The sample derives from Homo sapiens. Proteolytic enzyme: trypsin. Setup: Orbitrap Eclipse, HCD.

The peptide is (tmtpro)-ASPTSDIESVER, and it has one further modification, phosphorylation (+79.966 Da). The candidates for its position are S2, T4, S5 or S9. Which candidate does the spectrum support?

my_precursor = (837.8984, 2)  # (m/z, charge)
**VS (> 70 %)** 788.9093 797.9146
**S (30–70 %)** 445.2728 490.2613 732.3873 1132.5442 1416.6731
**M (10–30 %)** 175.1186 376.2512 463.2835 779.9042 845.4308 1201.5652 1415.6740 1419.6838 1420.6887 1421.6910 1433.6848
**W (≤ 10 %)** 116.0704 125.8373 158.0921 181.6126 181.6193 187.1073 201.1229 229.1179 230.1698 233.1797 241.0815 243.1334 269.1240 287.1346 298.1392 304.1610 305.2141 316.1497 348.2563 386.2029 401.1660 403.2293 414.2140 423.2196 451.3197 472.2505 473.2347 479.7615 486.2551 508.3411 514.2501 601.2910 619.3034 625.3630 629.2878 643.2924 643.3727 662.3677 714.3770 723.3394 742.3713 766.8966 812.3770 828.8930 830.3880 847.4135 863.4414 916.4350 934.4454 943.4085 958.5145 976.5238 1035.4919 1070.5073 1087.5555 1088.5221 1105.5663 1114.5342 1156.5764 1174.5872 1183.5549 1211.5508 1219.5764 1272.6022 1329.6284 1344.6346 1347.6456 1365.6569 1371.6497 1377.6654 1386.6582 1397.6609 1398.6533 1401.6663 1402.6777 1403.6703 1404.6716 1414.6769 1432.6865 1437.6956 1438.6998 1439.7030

S2, not T4, is consistent with y9 at 1035.4919 and y10 at 1132.5442. Fits S2, not S5: y8 at 934.4454, y9 at 1035.4919 and y10 at 1132.5442. Supporting ion data: y4 at 490.2613, y6 at 732.3873 and y10 at 1132.5442. Fit: S2, not S9. The site turns out to be S2: (tmtpro)-AS(ph)PTSDIESVER.

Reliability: 0.99
Identified fragments: 158.09 y1-NH3 | 175.12 y1 | 187.11 SV internal | 201.12 DI-CO internal | 229.12 DI internal | 243.13 IE internal | 287.13 y2-NH3 | 298.14 SDI-H2O internal | 304.16 y2 | 305.21 intact tag | 316.15 SDI internal | 348.26 a1 | 376.25 b1 | 386.20 y3-NH3 | 401.17 PTSD internal | 403.23 y3 | 445.27 b2-H3PO4 | 472.25 y4-H2O | 473.23 y4-NH3 | 490.26 y4 | 514.25 PTSDI internal | 601.29 y5-H2O | 619.30 y5 | 643.29 PTSDIE internal | 643.37 b4-H3PO4 | 714.38 y6-H2O | 723.34 b4-H2O | 732.39 y6 | 788.91 prec-H3PO4^2 | 828.89 prec-H2O^2 | 830.39 y7-NH3 | 845.43 b6-H3PO4 | 847.41 y7 | 916.44 y8-H2O | 934.45 y8 | 943.41 b6 | 958.51 b7-H3PO4 | 1035.49 y9 | 1087.56 b8-H3PO4 | 1114.53 y10-H2O | 1132.54 y10 | 1174.59 b9-H3PO4 | 1201.57 y11-H3PO4